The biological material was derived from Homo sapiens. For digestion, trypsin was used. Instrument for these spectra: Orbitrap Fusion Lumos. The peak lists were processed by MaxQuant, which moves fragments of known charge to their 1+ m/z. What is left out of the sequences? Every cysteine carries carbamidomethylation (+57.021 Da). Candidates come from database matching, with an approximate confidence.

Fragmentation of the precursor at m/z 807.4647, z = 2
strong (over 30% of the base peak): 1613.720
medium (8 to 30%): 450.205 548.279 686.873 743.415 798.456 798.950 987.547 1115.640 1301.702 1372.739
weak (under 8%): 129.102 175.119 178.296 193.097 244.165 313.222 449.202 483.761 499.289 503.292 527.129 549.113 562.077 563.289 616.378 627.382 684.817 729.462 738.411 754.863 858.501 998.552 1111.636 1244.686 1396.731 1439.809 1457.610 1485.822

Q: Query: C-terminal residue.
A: R, arginine.

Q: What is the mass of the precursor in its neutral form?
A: 1612.915 Da, where the mass equals 2 times (m/z − 1.00728).

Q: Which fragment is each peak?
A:
m/z 175.12: y1
m/z 313.22: b3
m/z 499.29: b5
m/z 503.29: y4
m/z 616.38: y5
m/z 627.38: b6
m/z 686.87: y12^2+
m/z 729.46: y6
m/z 738.41: b7-H2O
m/z 743.42: y13^2+
m/z 798.46: prec-H2O^2+
m/z 798.95: prec-NH3^2+
m/z 858.50: y7
m/z 987.55: y8
m/z 998.55: b9
m/z 1111.64: b10
m/z 1115.64: y9
m/z 1244.69: y10
m/z 1301.70: y11
m/z 1372.74: y12
m/z 1439.81: b13
m/z 1485.82: y13

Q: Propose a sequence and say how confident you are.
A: KLAGEKEELLSQIR
Match probability: 0.99

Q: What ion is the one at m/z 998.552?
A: That peak, m/z 998.552, is b9: the first 9 residues (KLAGEKEEL), charge 1+.

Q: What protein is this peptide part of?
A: Leucine-rich repeat flightless-interacting protein 2 (LRRFIP2, Q9Y608), residues 572 to 585.